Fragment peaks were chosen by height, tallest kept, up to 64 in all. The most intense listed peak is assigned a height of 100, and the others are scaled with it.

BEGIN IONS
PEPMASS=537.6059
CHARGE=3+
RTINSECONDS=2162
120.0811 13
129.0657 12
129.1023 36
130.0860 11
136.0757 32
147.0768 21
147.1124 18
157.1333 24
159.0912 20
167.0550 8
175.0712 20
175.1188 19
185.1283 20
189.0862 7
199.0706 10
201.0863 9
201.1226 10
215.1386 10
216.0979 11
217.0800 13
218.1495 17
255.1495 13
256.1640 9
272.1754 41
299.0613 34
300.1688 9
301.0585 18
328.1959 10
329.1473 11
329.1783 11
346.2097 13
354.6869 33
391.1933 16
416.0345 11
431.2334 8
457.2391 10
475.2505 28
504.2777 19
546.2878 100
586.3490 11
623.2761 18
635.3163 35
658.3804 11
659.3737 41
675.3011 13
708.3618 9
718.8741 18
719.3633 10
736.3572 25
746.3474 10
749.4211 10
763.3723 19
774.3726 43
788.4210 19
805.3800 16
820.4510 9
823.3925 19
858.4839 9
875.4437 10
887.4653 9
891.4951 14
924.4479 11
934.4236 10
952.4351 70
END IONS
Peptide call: SSYRELSEIAEQAK
Match confidence: 0.99
Error: +0.7 ppm | Bonds covered: 10 of 13 | Measured neutral mass: 1609.796 Da | Stretches of unproven order: Y3-E5
Fragment ions:
129.1023	y1-H2O
130.0860	y1-NH3
136.0757	imm(Y)
147.0768	a2
147.1124	y1
157.1333	IA-CO internal
175.0712	b2
185.1283	IA internal
189.0862	SE-CO internal
199.0706	SE-H2O internal
201.0863	AE internal
201.1226	y2-NH3
217.0800	SE internal
218.1495	y2
328.1959	y3-H2O
329.1473	AEQ internal
329.1783	y3-NH3
346.2097	y3
457.2391	y4-H2O
475.2505	y4
546.2878	y5
623.2761	b5
659.3737	y6
708.3618	a6
718.8741	y12^2
736.3572	b6
788.4210	y7
805.3800	b7-H2O
823.3925	b7
875.4437	y8
934.4236	b8-H2O
952.4351	b8

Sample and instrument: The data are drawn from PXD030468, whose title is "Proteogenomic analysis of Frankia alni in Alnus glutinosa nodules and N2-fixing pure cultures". Sample conditions: organism: Frankia alni; strain: ACN14a. The digest was prepared with trypsin. The mass spectrometer used for acquisition was Q Exactive HF.